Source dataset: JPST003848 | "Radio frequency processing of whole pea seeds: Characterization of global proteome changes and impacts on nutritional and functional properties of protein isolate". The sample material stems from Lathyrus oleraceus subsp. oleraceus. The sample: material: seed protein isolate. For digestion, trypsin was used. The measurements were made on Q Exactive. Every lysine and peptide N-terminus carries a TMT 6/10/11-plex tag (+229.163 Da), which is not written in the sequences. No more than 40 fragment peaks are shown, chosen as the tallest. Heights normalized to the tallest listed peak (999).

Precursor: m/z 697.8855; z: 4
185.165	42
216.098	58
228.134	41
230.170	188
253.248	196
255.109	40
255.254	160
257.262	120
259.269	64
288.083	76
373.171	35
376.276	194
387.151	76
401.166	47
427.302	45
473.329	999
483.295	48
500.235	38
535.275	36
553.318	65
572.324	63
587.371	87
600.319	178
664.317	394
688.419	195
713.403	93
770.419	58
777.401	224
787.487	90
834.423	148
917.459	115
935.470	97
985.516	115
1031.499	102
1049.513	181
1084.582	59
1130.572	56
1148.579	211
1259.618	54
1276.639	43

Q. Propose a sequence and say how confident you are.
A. M[Oxidation]TGEIGTNVQIVGDDLLVTNPK
Match probability: 99%

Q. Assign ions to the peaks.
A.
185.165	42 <?>
216.098	58 <TN internal>
228.134	41 <VQ internal>
230.170	188 <whole tag>
253.248	196 <?>
255.109	40 <?>
255.254	160 <?>
257.262	120 <?>
259.269	64 <?>
288.083	76 <GDD internal>
373.171	35 <?>
376.276	194 <y1>
387.151	76 <VGDD internal>
401.166	47 <GDDL internal>
427.302	45 <?>
473.329	999 <y2>
483.295	48 <?>
500.235	38 <?>
535.275	36 <b3>
553.318	65 <?>
572.324	63 <?>
587.371	87 <y3>
600.319	178 <b4-CH4SO>
664.317	394 <b4>
688.419	195 <y4>
713.403	93 <b5-CH4SO>
770.419	58 <b6-CH4SO>
777.401	224 <b5>
787.487	90 <y5>
834.423	148 <b6>
917.459	115 <b7-H2O>
935.470	97 <b7>
985.516	115 <b8-CH4SO>
1031.499	102 <b8-H2O>
1049.513	181 <b8>
1084.582	59 <b9-CH4SO>
1130.572	56 <b9-H2O>
1148.579	211 <b9>
1259.618	54 <b10-NH3>
1276.639	43 <b10>

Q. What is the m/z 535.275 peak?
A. m/z 535.275 is identified as b3, representing the first 3 residues (MTG), charge 1+.

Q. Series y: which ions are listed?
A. y1, y2, y3, y4 and y5.

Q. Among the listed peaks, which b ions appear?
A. b3, b4, b5, b6, b7, b8, b9 and b10.

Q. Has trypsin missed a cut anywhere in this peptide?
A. No missed cleavages.